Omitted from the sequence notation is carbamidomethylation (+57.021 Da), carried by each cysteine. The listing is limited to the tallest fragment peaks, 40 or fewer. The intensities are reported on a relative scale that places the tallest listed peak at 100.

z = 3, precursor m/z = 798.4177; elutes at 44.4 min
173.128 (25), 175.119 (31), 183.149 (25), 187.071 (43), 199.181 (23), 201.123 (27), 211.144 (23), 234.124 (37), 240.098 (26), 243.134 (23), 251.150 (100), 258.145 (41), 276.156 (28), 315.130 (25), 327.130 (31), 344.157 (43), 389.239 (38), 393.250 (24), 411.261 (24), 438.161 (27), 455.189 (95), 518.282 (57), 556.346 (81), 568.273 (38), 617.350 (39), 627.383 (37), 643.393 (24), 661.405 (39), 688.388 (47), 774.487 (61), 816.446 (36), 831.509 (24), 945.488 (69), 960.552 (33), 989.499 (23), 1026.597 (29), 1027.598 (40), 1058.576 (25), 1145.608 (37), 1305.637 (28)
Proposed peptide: LHPLSLIGEQCSLEQAVELEK
Chance of being right: 0.99
Could also be: none in contention
Modified residues: only the fixed ones | Formula: C104H173N27O35S | Calculated monoisotopic mass: 2392.2308 Da | Intensity explained: 62% | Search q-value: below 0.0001 | Taxon: Aliivibrio salmonicida | Order not fixed by the main ion series: L1-H2, P3-L6, E20-K21
Interpreted peaks:
- 173.128: internal LS-CO
- 183.149: internal PL-CO
- 187.071: internal GE
- 201.123: internal LS
- 211.144: internal PL
- 243.134: internal LE
- 251.150: b2
- 258.145: y2-H2O
- 276.156: y2
- 315.130: internal GEQ
- 389.239: y3
- 411.261: internal PLSL
- 518.282: y4
- 617.350: y5
- 643.393: b6-H2O
- 661.405: b6
- 688.388: y6
- 774.487: b7
- 816.446: y7
- 831.509: b8
- 945.488: y8
- 960.552: b9
- 1058.576: y9
- 1145.608: y10
- 1305.637: y11

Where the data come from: The biological source of the sample is Aliivibrio salmonicida LFI1238. The sample: strain: LFI1238; medium: minimal medium with 1% beta-chitin as sole carbon source; time: mid-exponential phase. The protease here was trypsin. Which instrument and fragmentation? Q Exactive and HCD.